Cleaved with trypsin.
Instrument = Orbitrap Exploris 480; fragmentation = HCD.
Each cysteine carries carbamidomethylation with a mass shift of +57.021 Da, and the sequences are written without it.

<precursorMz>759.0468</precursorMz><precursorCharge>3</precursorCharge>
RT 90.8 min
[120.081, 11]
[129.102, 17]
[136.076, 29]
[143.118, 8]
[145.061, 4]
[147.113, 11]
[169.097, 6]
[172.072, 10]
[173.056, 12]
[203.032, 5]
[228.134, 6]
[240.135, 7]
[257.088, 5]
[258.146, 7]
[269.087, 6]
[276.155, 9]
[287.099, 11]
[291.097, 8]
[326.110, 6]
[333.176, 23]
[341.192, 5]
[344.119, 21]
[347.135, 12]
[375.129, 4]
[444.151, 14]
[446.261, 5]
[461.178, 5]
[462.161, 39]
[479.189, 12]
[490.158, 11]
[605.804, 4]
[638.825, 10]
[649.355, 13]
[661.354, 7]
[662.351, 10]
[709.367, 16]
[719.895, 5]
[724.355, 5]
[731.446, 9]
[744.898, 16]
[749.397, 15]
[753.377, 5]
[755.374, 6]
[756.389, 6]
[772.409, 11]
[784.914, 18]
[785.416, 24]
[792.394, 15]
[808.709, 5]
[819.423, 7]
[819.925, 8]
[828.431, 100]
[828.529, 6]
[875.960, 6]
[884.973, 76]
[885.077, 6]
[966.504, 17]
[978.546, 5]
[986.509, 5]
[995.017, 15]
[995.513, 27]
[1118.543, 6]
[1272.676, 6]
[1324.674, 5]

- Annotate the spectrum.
  m/z 147.113: y1 +K
m/z 276.155: y2 +E
m/z 333.176: y3 +G
m/z 446.261: y4 +L
m/z 661.354: y6 +TN
m/z 792.394: y7 +M
m/z 649.355: y11^2
m/z 749.397: y13^2 +AE
m/z 784.914: y14^2 +A
m/z 828.431: y15^2 +S
m/z 884.973: y16^2 +I
m/z 966.504: y17^2 +Y
m/z 995.017: y18^2 +G
m/z 173.056: b2 +DG
m/z 287.099: b3 +N
m/z 344.119: b4 +G
m/z 129.102: y1-H2O
m/z 258.146: y2-H2O
m/z 819.423: y15-H2O^2
m/z 819.925: y15-NH3^2
m/z 875.960: y16-H2O^2
m/z 986.509: y18-NH3^2
m/z 269.087: b3-H2O
m/z 326.110: b4-H2O
m/z 490.158: b5-NH3
m/z 145.061: a2
m/z 172.072: int. GN
m/z 228.134: int. NL
m/z 136.076: immonium Y
m/z 785.416: y14^2 M+1
m/z 995.513: y18^2 M+1

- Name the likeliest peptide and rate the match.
  DGNGYISAAELRHVMTNLGEK
Est. probability: 90%
Other candidates: none found

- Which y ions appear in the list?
  y1, y2, y3, y4, y6, y7, y11, y13, y14, y15, y16, y17 and y18.